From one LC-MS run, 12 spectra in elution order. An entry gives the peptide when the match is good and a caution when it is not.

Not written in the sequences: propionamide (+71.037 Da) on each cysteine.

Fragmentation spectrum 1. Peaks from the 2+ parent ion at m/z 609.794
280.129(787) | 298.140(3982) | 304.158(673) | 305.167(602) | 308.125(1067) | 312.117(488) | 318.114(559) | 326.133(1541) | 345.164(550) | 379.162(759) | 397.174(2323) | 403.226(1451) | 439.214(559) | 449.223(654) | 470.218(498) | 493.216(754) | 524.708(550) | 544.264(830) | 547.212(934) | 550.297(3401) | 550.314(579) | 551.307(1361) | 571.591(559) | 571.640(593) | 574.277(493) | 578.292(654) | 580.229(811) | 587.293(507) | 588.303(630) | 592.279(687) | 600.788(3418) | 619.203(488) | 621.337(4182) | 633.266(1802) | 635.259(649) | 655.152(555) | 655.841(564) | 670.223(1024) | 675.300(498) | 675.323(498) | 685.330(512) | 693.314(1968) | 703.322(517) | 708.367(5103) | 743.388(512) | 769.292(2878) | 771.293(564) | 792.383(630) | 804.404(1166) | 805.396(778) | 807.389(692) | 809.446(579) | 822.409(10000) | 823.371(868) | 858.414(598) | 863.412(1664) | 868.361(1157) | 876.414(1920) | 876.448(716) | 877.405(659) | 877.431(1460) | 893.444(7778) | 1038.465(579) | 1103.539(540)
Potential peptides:
  DQ[-17.0265]VANSAFVER	leaning
Neutral mass: 1217.573 Da
Marked peaks: 822.41 = y7 | 893.44 = y8 | 708.37 = y6 | 621.34 = y5 | 298.14 = a3 | 600.79 = parent-H2O++ | 550.30 = y4 | 397.17 = b4 | 876.41 = y8-NH3 | 326.13 = b3 | 403.23 = y3 | 804.40 = y7-H2O | 308.13 = b3-H2O | 580.23 = b6-H2O | 805.40 = y7-NH3 | 379.16 = b4-H2O | 304.16 = y2 | 1103.54 = y10

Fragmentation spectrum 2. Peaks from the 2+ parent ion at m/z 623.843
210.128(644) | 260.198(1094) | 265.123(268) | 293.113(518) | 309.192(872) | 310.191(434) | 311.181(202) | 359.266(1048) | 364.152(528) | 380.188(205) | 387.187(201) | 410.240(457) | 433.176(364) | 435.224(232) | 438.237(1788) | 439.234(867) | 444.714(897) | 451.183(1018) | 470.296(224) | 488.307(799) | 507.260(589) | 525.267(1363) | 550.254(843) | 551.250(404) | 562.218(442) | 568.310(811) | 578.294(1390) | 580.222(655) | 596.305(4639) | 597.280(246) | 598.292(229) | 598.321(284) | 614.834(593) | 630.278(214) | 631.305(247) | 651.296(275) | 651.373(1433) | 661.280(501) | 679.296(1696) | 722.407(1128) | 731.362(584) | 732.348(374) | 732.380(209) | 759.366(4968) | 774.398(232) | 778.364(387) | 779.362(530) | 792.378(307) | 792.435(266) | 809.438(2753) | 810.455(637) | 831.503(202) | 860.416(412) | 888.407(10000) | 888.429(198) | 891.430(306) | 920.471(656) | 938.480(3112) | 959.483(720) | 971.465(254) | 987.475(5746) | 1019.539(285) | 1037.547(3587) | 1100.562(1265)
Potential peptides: none found
Neutral mass: 1245.671 Da

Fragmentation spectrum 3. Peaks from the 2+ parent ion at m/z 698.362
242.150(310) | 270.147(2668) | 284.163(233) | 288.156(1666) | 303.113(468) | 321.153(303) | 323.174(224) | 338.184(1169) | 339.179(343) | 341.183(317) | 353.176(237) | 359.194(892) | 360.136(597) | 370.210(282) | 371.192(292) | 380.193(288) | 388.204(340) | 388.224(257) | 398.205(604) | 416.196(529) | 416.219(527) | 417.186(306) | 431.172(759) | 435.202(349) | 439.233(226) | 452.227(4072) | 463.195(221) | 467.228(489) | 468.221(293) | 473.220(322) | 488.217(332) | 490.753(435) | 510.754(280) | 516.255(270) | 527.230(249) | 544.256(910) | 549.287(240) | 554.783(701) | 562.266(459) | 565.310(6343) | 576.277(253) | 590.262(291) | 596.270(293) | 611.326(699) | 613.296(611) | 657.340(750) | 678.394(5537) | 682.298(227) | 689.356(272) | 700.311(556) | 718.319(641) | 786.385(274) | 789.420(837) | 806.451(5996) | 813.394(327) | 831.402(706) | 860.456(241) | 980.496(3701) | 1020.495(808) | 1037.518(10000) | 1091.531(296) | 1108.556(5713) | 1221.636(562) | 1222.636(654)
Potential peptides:
  SSLAGCQIINYR	confident
Calculated mass: 1394.6976 Da | Neutral mass: 1394.709 Da | Residues whose order the peaks leave open: Y11-R12
Marked peaks: 1037.52 = y8 | 565.31 = y4 | 806.45 = y6 | 1108.56 = y9 | 678.39 = y5 | 452.23 = y3 | 980.50 = y7 | 270.15 = b3-H2O | 288.16 = b3 | 338.18 = y2 | 359.19 = b4 | 789.42 = y6-NH3 | 1020.50 = y8-NH3 | 431.17 = AGCQ internal | 831.40 = b8 | 554.78 = y9++ | 611.33 = y10++ | 1222.64 = y10 isotope | 718.32 = b7 | 398.21 = b5-H2O | 360.14 = GCQ internal | 1221.64 = y10 | 700.31 = b7-H2O | 416.20 = CQI internal | 416.22 = b5 | 303.11 = CQ internal | 562.27 = a6 | 490.75 = y7++ | 435.20 = y3-NH3 | 813.39 = b8-H2O | 473.22 = GCQI internal | 341.18 = b4-H2O | 242.15 = QI internal | 321.15 = y2-NH3 | 1091.53 = y9-NH3 | 590.26 = b6 | 510.75 = y8-NH3++ | 689.36 = parent-H2O++

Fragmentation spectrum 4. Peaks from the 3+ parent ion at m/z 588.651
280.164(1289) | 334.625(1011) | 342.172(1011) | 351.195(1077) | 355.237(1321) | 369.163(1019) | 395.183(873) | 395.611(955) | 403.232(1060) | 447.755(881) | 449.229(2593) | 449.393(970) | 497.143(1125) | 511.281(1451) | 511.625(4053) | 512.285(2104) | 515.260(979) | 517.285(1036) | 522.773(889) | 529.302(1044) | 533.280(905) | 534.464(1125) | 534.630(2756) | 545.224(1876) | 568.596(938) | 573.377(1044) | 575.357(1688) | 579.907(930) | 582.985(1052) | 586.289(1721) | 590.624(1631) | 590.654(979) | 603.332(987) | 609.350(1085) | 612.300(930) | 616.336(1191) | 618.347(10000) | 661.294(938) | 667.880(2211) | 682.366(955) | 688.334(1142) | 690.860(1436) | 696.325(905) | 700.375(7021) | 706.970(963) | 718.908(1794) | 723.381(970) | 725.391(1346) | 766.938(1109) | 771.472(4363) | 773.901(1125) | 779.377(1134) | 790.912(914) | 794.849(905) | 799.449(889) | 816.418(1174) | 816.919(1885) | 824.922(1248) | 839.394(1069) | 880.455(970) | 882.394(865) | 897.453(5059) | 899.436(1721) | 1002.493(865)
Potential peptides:
  SGSPTVPIKPPCIPN[+0.9840]GK	leaning
Neutral mass: 1762.931 Da
Marked peaks: 618.35 = y11++ | 897.45 = y8 | 511.63 = y14+++ | 449.23 = y8++ | 667.88 = y12++ | 766.94 = y14++ | 582.99 = parent-NH3+++ | 529.30 = y5 | 369.16 = PPC internal

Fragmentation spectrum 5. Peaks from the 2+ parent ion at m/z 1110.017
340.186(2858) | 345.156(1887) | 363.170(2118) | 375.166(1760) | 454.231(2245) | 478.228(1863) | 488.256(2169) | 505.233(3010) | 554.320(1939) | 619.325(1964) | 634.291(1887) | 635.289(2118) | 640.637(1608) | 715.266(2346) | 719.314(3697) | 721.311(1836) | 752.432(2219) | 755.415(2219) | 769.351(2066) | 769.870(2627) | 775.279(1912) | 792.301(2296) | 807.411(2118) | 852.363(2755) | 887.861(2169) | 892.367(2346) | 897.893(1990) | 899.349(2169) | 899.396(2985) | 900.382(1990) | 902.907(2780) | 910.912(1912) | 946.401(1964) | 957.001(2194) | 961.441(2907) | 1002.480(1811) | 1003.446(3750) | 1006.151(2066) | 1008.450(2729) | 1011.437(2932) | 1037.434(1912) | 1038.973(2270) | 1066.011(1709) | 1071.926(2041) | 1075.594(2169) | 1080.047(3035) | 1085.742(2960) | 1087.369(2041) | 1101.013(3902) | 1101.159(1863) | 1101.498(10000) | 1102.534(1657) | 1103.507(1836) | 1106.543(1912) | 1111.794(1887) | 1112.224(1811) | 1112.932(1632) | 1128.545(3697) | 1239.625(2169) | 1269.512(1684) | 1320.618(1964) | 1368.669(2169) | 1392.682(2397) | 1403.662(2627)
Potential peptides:
  TVCNFTDGALVQHQEWDGK	doubtful
Neutral mass: 2218.019 Da
Marked peaks: 1101.50 = parent-NH3++ | 1101.01 = parent-H2O++ | 719.31 = b6-H2O | 505.23 = y4 | 899.40 = y7 | 852.36 = b7 | 1008.45 = b17++ | 892.37 = b8-NH3 | 1239.63 = y10 | 1320.62 = b12 | 634.29 = y5 | 375.17 = b3

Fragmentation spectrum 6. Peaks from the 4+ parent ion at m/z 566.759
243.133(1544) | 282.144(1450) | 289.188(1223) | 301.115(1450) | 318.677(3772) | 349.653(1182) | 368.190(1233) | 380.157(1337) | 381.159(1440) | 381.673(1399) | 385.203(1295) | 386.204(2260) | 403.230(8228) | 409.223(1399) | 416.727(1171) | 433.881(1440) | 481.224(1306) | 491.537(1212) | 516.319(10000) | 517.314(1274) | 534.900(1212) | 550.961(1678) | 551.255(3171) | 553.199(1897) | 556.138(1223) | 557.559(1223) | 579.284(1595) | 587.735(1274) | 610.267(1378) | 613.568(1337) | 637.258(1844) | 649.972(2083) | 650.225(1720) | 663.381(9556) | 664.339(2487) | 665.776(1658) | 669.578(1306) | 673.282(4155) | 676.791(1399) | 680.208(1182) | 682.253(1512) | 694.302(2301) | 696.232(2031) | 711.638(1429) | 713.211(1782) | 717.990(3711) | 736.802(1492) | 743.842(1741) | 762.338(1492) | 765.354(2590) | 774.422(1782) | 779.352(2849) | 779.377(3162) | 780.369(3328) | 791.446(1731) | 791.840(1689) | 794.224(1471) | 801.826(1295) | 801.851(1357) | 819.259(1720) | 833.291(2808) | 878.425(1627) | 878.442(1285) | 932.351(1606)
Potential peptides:
  LGEHNIDVLEGNEQFINAAK, carrying an iron(III) ion in place of three protons (+52.911 Da) at an undetermined site	fairly confident
Neutral mass: 2263.007 Da
Marked peaks: 516.32 = y5 | 663.38 = y6 | 403.23 = y4 | 551.26 = b5 | 779.38 = b7 | 664.34 = b6 | 386.20 = y4-NH3 | 637.26 = y11++ | 774.42 = y7-NH3 | 791.45 = y7 | 791.84 = y14-H2O++ | 762.34 = b7-NH3 | 282.14 = b3-H2O | 301.12 = GNE internal | 381.67 = b7-NH3++ | 878.44 = b8 | 289.19 = y3

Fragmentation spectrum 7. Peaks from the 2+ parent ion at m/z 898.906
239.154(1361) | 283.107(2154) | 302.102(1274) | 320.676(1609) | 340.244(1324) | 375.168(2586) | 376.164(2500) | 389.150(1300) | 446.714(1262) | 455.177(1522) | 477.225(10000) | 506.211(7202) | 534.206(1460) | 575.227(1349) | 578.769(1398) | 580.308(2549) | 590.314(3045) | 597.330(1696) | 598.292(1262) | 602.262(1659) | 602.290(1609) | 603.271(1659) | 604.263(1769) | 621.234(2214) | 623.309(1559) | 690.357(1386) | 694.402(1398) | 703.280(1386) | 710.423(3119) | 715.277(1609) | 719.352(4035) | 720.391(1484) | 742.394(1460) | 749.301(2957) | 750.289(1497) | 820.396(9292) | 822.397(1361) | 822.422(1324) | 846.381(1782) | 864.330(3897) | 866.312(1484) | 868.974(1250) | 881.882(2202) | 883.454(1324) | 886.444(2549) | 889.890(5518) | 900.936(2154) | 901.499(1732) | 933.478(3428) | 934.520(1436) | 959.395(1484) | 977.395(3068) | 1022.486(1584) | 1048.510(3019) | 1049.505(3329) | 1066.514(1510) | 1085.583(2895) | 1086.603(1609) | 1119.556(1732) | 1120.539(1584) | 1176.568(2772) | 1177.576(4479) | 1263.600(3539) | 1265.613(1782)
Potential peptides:
  MTN[-17.0265]GFSGADLTEICQR	leaning
Neutral mass: 1795.797 Da
Marked peaks: 477.23 = y3 | 820.40 = y6 | 506.21 = a5 | 889.89 = parent-H2O++ | 719.35 = y5 | 864.33 = b9 | 1263.60 = y11 | 933.48 = y7 | 1049.51 = y8 isotope | 977.40 = b10 | 590.31 = y4 | 1048.51 = y8 | 749.30 = b8 | 1176.57 = y10 | 621.23 = b6 | 1119.56 = y9 | 623.31 = y11-H2O++ | 959.40 = b10-H2O | 534.21 = b5

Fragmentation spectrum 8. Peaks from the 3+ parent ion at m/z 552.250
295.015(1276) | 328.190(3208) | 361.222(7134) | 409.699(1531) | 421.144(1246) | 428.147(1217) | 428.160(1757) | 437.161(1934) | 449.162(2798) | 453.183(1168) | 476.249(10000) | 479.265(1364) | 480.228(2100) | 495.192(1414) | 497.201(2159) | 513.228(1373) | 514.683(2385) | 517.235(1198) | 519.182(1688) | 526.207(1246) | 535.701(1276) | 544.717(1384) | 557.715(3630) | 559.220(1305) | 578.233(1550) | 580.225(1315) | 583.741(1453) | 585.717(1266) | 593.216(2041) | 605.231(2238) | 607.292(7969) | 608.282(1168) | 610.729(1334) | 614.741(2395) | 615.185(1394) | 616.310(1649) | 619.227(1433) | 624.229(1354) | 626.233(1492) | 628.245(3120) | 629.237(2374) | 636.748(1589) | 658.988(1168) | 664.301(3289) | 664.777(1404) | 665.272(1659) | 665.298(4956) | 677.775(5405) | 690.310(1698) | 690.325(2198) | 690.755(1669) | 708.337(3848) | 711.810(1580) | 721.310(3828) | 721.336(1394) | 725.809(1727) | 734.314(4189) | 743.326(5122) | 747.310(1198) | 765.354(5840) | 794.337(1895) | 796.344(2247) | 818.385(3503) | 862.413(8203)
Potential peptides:
  AVLVDLEPGTMDSVR plus an iron(III) ion in place of three protons (+52.911 Da), site not determined	fairly confident
Neutral mass: 1653.728 Da
Marked peaks: 476.25 = y4 | 862.41 = y8 | 607.29 = y5 | 361.22 = y3 | 765.35 = y7 | 677.78 = y12-NH3++ | 734.31 = y13-NH3++ | 708.34 = y6 | 664.30 = b6 | 690.33 = y6-H2O | 636.75 = y11++

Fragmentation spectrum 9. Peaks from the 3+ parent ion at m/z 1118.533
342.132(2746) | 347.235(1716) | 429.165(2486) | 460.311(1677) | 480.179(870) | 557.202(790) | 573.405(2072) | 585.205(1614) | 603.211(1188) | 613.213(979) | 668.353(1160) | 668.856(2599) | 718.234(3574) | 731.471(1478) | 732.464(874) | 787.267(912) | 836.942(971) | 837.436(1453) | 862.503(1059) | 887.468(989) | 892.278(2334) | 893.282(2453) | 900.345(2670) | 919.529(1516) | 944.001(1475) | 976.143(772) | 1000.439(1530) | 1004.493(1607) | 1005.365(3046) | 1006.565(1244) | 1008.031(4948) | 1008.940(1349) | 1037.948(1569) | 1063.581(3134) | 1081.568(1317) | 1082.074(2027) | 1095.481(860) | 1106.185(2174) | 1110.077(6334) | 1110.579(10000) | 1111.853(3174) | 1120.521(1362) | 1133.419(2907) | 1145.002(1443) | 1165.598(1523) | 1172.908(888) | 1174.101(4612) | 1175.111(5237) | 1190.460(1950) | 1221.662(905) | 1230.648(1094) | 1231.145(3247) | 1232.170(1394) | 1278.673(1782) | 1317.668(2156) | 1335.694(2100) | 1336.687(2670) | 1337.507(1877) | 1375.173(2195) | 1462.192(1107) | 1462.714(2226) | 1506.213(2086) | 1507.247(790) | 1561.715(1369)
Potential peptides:
  E[+14.0157]AESCDCLQGFQLTHSLGGGTGSGMGTLLISK	doubtful
  E[+14.0157]AESCDCLQGFQLTHSLGGGTGSGMGTLLLSK	doubtful
  EAE[+14.0157]SCDCLQGFQLTHSLGGGTGSGMGTLLISK	doubtful
Neutral mass: 3352.577 Da
Marked peaks (first sequence): 1110.58 = y23++ isotope | 1110.08 = y23++ | 1008.03 = y21++ | 1174.10 = y24++ | 1063.58 = y11 | 1336.69 = y15 isotope | 1375.17 = y27++ | 1317.67 = y26++ | 1335.69 = y15 | 573.41 = y5 | 1082.07 = y22++ isotope | 1278.67 = y14 | 347.24 = y3 | 460.31 = y4 | 1165.60 = y24-NH3++ | 919.53 = y9 | 731.47 = y7 | 944.00 = y20++ | 1561.72 = y30-NH3++ | 1081.57 = y22++ | 1006.57 = y10 | 668.35 = y15++ | 1462.19 = y28++ | 1230.65 = y25++ | 862.50 = y8 | 887.47 = y19++ | 836.94 = y18++ | 1221.66 = y13 | 1095.48 = b20++

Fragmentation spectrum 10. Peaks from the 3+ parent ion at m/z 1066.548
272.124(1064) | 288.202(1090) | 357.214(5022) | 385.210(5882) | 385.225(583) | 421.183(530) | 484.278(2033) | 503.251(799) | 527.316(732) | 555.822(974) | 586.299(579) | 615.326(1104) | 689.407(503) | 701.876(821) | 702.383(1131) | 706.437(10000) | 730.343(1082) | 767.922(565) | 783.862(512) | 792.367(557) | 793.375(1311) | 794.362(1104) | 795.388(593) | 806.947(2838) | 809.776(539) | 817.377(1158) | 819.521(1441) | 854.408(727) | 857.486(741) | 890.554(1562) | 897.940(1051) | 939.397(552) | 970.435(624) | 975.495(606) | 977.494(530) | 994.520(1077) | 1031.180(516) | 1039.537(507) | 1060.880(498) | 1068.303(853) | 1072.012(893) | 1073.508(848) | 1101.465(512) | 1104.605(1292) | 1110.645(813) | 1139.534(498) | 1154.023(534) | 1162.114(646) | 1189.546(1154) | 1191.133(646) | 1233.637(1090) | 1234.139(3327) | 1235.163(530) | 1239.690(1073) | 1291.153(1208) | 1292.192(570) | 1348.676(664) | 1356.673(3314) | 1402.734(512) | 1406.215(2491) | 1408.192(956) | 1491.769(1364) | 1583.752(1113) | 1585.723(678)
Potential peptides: no confident match
Neutral mass: 3196.622 Da

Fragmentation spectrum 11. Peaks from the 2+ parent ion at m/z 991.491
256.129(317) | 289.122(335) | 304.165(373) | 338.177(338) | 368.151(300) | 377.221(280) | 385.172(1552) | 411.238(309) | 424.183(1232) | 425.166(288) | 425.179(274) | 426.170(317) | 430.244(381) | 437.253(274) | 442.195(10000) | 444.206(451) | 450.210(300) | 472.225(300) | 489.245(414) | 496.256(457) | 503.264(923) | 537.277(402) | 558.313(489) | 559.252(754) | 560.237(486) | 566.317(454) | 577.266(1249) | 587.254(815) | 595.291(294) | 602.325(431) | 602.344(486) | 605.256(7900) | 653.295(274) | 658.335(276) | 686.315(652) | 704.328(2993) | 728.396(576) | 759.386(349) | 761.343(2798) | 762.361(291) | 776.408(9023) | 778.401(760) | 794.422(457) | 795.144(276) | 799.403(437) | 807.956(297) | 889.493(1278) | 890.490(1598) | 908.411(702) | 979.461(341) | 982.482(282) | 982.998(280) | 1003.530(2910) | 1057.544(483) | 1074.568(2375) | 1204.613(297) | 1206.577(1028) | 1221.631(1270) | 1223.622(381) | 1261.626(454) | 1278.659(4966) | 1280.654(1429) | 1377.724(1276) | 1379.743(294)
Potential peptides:
  [+27.9949]-NLEGYVGFANLPNQVYR	fairly confident
Calculated mass: 1980.9694 Da | Neutral mass: 1980.967 Da | Residues whose order the peaks leave open: N1-L2, P12-Q14, Y16-R17
Marked peaks: 442.20 = b4 | 776.41 = y6 | 605.26 = b5 | 1278.66 = y11 | 704.33 = b6 | 1003.53 = y8 | 761.34 = b7 | 1074.57 = y9 | 385.17 = b3 | 889.49 = y7 | 1377.72 = y12 | 1221.63 = y10 | 424.18 = b4-H2O | 1206.58 = b11 | 587.25 = b5-H2O | 908.41 = b8 | 686.32 = b6-H2O | 1057.54 = y9-NH3 | 1261.63 = y11-NH3 | 799.40 = y14++ | 304.17 = VGF internal | 759.39 = y6-NH3 | 979.46 = b9 | 338.18 = y2 | 256.13 = b2 | 368.15 = b3-NH3 | 1204.61 = y10-NH3 | 425.17 = b4-NH3 | 982.48 = parent-H2O++ | 983.00 = parent-NH3++ | 437.25 = y3

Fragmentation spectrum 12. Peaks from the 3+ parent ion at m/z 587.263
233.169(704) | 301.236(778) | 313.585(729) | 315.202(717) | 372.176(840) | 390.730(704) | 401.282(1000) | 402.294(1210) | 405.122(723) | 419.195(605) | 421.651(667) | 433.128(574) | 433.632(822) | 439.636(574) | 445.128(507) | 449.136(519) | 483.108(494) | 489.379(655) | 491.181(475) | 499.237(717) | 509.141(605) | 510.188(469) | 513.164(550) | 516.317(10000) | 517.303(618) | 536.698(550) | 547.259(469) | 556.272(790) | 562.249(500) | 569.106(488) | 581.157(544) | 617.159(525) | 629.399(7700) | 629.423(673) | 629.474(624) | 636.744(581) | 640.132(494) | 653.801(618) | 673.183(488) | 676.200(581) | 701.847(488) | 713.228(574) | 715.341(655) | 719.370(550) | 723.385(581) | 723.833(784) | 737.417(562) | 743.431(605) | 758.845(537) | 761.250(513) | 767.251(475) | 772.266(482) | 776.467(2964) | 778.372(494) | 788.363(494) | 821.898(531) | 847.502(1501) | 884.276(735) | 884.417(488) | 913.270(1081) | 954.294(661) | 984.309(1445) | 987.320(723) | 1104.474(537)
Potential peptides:
  NDEVSSLDAFLDLIR + an iron(III) ion in place of three protons (+52.911 Da) (site open)	tentative
Neutral mass: 1758.767 Da
Marked peaks: 516.32 = y4 | 629.40 = y5 | 776.47 = y6 | 847.50 = y7 | 984.31 = b9 | 913.27 = b8 | 401.28 = y3 | 315.20 = y5++

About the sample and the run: The sample was taken from Homo sapiens. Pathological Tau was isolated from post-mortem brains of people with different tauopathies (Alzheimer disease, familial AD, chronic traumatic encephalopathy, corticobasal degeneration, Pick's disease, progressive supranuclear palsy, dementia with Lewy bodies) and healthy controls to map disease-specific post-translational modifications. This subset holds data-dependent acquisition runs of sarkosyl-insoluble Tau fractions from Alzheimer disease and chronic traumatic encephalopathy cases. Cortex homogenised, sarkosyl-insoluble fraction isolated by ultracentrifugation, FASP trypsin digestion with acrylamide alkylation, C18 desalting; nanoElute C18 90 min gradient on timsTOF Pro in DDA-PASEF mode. Recorded for this sample: material: cerebral cortex; clinical group: chronic traumatic encephalopathy; extract: sarkosyl-insoluble fraction. Proteins were digested with trypsin. Data acquired on timsTOF Pro.